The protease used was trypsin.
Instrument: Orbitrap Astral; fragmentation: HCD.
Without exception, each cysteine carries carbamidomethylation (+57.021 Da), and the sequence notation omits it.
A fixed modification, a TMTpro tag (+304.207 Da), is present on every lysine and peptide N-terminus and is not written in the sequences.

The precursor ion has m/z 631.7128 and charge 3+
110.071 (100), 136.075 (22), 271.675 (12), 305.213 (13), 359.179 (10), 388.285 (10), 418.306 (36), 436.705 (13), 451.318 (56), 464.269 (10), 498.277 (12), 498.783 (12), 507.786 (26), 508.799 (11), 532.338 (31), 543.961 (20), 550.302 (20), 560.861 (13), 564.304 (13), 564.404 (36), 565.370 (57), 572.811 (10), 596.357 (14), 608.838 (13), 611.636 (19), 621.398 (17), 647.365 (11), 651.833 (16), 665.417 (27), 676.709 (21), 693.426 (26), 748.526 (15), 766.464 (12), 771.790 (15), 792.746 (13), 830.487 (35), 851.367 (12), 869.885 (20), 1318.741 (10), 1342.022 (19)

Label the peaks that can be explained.
451.318 is y1 +K, 564.404 is y2 +I, 748.526 is y4 +AI, 532.338 is y7²⁺ +PSM, 418.306 is b1 +L, 565.370 is b2 +F, 693.426 is b3 +Q, 830.487 is b4 +H, 464.269 is b5²⁺ +P, 507.786 is b6²⁺ +S, 608.838 is b8²⁺ +MA, 498.783 is b6-H2O²⁺, 564.304 is b7-H2O²⁺, 110.071 is immonium H, 305.213 is tag ion

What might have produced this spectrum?
LFQHPSMAIIK (99%)

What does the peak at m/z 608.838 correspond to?
m/z 608.838 is labelled b8²⁺, which refers to the first 8 residues (LFQHPSMA), charge 2+.

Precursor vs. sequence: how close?
From the calculated m/z, 631.7140, an error of -2.0 ppm follows.